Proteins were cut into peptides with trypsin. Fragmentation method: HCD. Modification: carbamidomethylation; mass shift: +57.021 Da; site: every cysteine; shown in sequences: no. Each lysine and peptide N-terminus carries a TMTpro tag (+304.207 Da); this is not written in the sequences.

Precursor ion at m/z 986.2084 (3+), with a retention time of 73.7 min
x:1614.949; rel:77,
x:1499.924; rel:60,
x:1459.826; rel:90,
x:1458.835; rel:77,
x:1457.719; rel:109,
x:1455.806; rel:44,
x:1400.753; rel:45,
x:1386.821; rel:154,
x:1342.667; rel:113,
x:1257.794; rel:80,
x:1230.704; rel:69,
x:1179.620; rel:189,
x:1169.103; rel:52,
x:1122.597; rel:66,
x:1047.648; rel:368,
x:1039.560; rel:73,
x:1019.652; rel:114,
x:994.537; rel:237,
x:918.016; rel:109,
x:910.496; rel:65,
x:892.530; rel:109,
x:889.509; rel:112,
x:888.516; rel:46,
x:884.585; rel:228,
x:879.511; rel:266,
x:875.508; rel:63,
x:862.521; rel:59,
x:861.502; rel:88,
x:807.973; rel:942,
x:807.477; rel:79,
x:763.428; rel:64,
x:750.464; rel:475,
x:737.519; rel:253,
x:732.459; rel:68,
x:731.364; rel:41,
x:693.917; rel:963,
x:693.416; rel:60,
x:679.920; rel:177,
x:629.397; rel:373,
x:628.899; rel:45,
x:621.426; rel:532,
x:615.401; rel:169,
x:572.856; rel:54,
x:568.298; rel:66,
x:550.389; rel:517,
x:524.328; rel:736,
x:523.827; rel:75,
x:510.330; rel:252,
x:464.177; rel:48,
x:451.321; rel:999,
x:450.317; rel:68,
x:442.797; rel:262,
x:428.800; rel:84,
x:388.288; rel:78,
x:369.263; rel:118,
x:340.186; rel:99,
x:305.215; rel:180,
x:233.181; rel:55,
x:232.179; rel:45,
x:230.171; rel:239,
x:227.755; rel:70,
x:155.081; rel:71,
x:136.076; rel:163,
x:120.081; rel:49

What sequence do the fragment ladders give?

The precursor at m/z 986.2084 with charge 3+ has a neutral mass of 2955.603 Da.

y ions: C-terminus first, starting mass water plus a proton (19.018):
y1 451.321: +432.303 = K(+304.21)
y2 550.389: +99.068 = V
y3 621.426: +71.037 = A
y4 750.464: +129.038 = E
y5 879.511: +129.047 = E
y6 994.537: +115.026 = D
y7 1122.597: +128.060 = Q
y8 1179.620: +57.023 = G
y10 1457.719: +278.099 = perhaps D + Y, or F + M (order unknown)
Delta (MH+ - last y): 1498.89 = an open gap

b ladder from the N-terminus, baseline proton = 1.007:
b1 737.519: +736.512 = K(+304.21) with the terminal +304.21
b2 884.585: +147.066 = F
b3 1047.648: +163.063 = Y
b5 1257.794: +210.146 = perhaps L/I + P (order unknown)
b6 1386.821: +129.027 = E
b7 1499.924: +113.103 = L/I
b8 1614.949: +115.025 = D

Given the precursor mass, the b ion at 1614.949 and the y ion at 1179.620 break bonds that are 163.05 apart: Y

Result: KFY(210.146 Da)ELDYGQDEEAVK, incomplete where a mass is shown. L is written for L/I.

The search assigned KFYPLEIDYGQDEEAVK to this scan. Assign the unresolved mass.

PL weighs 210.137, for the gap of 210.146.
Calculated mass 2955.605 Da; observed 2955.603 Da.

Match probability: 0.99
Fragment matches:
120.081  imm F
136.076  imm Y
305.215  cleaved tag
340.186  int PLE
369.263  b_1^2
442.797  b_2^2
451.321  y_1
464.177  int DYGQ
524.328  b_3^2
550.389  y_2
568.298  int PLEID
572.856  b_4^2
621.426  y_3
629.397  b_5^2
693.917  b_6^2
731.364  int PLEIDY
732.459  y_4-H2O
737.519  b_1
750.464  y_4
807.973  b_8^2
861.502  y_5-H2O
879.511  y_5
884.585  b_2
889.509  b_9^2
918.016  b_10^2
994.537  y_6
1019.652  a_3
1039.560  b_12^2
1047.648  b_3
1122.597  y_7
1179.620  y_8
1257.794  b_5
1386.821  b_6
1457.719  y_10
1499.924  b_7
1614.949  b_8